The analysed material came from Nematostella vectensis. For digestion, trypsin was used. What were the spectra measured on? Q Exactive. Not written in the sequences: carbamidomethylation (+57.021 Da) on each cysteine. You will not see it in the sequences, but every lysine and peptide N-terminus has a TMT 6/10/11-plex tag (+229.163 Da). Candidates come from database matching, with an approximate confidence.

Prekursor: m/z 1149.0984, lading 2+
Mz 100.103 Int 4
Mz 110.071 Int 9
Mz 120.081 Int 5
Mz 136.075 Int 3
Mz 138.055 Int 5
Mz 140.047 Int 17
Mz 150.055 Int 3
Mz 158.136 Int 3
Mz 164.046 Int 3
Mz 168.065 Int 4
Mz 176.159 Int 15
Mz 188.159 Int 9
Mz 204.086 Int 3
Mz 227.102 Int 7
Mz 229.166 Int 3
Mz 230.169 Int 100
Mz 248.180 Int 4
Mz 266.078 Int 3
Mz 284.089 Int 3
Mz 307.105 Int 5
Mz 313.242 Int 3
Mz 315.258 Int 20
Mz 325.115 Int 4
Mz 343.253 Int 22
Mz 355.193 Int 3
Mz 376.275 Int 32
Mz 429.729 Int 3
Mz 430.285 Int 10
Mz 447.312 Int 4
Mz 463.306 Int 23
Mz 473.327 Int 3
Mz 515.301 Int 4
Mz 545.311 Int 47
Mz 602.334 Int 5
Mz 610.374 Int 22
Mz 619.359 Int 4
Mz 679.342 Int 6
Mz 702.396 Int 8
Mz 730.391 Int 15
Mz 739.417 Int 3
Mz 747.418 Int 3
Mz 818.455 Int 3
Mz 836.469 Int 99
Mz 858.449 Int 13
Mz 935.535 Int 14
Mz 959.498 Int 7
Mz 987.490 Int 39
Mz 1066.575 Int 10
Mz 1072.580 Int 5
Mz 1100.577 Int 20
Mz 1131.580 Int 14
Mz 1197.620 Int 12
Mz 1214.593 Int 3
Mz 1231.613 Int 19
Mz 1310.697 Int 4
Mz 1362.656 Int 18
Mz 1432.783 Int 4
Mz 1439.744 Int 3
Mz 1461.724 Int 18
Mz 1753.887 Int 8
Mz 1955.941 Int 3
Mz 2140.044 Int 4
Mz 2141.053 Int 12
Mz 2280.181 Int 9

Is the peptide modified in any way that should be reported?
No, none.

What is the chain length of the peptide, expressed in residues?
A total of 16 residues.

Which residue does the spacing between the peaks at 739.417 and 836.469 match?
The difference is 97.052, which corresponds to proline (P), residue mass 97.053.

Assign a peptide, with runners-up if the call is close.
1) ISDGQQEIMMVPEFSK: almost certain

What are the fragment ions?
120.081 immonium F | 227.102 int. PE | 230.169 tag ion | 315.258 a1+ | 343.253 b1+ | 376.275 y1+ | 430.285 b2+ | 463.306 y2+ | 545.311 b3+ | 602.334 b4+ | 610.374 y3+ | 702.396 a5+ | 730.391 b5+ | 739.417 y4+ | 818.455 y5-H2O+ | 836.469 y5+ | 858.449 b6+ | 935.535 y6+ | 959.498 a7+ | 987.490 b7+ | 1066.575 y7+ | 1072.580 a8+ | 1100.577 b8+ | 1197.620 y8+ | 1214.593 b9-NH3+ | 1231.613 b9+ | 1310.697 y9+ | 1362.656 b10+ | 1439.744 y10+ | 1461.724 b11+

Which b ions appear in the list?
b1, b2, b3, b4, b5, b6, b7, b8, b9, b10 and b11.

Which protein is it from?
Uncharacterized protein (NEMVEDRAFT_v1g124567, A7SNA0), residues 53 to 68.